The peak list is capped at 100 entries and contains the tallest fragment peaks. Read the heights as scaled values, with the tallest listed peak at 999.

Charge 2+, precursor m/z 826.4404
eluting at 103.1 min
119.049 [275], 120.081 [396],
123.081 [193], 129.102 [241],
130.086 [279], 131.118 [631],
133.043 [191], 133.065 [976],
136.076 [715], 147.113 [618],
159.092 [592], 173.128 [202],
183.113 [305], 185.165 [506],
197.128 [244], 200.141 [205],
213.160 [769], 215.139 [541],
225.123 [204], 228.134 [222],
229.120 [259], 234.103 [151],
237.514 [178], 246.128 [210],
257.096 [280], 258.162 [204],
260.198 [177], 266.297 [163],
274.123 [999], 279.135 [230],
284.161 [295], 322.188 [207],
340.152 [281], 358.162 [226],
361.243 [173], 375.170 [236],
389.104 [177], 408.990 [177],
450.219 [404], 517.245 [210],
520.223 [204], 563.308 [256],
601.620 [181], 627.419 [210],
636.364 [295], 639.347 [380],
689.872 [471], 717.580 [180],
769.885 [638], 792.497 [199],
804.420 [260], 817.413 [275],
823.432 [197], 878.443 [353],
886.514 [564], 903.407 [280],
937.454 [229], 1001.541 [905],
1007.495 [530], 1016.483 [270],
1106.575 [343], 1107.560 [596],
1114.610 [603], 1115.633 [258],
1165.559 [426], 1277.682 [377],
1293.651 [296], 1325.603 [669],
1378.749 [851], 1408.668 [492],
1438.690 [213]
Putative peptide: IC[Carbamidomethyl]TYIDHLFQTIK
Probability: 0.90
Alternative assignments: n/a
Monoisotopic mass: 1650.8440 Da
Mass error: +13.5 ppm
Explained intensity: 41%
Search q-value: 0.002
Protein match: 5'-3' exoribonuclease 1 (XRN1, P22147)
Species: Saccharomyces cerevisiae
Measured neutral mass: 1650.866 Da
Annotation: y1 147.113 | y2 260.198 | y3 361.243 | y5 636.364 | y7 886.514 | y8 1001.541 | y9 1114.610 | y10 1277.682 | y10^2+ 639.347 | y11 1378.749 | y11^2+ 689.872 | y12^2+ 769.885 | b2 274.123 | b3 375.170 | b7 903.407 | b8 1016.483 | y1-18 129.102 | y1-17 130.086 | b4-18 520.223 | a2 246.128 | p-18^2+ 817.413 | imm(F) 120.081 | imm(C(cam)) 133.043 | imm(Y) 136.076

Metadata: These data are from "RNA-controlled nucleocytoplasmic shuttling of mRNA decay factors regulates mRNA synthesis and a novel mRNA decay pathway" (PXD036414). The sample originates from Saccharomyces cerevisiae. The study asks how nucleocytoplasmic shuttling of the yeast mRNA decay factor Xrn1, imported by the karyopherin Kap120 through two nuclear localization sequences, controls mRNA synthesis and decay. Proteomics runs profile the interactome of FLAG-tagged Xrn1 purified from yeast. The sample: treatment: anti-FLAG pull-down (bait Xrn1-FLAG); extract: SDS-PAGE in-gel tryptic digest. Enzyme used for proteolysis: trypsin. MS instrument: Q Exactive | fragmentation: HCD.